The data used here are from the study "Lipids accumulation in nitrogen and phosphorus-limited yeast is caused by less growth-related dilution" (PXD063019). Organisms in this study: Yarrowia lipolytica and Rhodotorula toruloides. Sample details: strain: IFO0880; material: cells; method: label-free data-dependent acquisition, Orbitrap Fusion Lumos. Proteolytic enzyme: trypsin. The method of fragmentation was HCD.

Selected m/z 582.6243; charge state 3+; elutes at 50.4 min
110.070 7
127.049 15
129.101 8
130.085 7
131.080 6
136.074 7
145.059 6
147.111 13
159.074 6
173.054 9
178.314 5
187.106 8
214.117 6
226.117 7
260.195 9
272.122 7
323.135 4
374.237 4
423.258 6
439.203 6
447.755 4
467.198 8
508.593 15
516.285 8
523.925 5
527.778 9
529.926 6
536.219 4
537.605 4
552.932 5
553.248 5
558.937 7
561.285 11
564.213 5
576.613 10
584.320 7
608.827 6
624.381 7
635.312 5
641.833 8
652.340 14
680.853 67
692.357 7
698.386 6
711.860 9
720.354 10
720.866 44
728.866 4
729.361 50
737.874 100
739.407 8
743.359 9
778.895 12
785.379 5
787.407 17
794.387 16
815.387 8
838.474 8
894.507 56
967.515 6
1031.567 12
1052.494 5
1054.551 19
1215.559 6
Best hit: GDVNGSNAHPVFQYLK, probability 0.99
Formula: C78H116N22O24
Theoretical neutral mass: 1744.8533 Da
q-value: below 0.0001
Measured neutral mass: 1744.851 Da
Assignments:
110.070 7 immonium H
127.049 15 n/a
129.101 8 y1-H2O
130.085 7 y1-NH3
131.080 6 n/a
136.074 7 immonium Y
145.059 6 a2
147.111 13 y1
159.074 6 n/a
173.054 9 b2
178.314 5 n/a
187.106 8 n/a
214.117 6 int(VN)
226.117 7 n/a
260.195 9 y2
272.122 7 b3
323.135 4 n/a
374.237 4 n/a
423.258 6 y3
439.203 6 n/a
447.755 4 y7²⁺
467.198 8 n/a
508.593 15 n/a
516.285 8 y8²⁺
523.925 5 n/a
527.778 9 n/a
529.926 6 n/a
536.219 4 n/a
537.605 4 n/a
552.932 5 n/a
553.248 5 n/a
558.937 7 n/a
561.285 11 n/a
564.213 5 n/a
576.613 10 prec-H2O³⁺
584.320 7 n/a
608.827 6 y10²⁺
624.381 7 n/a
635.312 5 int(PVFQY)
641.833 8 n/a
652.340 14 y11²⁺
680.853 67 y12²⁺
692.357 7 n/a
698.386 6 y5
711.860 9 n/a
720.354 10 n/a
720.866 44 n/a
728.866 4 y13-H2O²⁺
729.361 50 y13-NH3²⁺
737.874 100 y13²⁺
739.407 8 n/a
743.359 9 n/a
778.895 12 y14-NH3²⁺
785.379 5 n/a
787.407 17 y14²⁺
794.387 16 n/a
815.387 8 n/a
838.474 8 n/a
894.507 56 y7
967.515 6 n/a
1031.567 12 y8
1052.494 5 n/a
1054.551 19 n/a
1215.559 6 n/a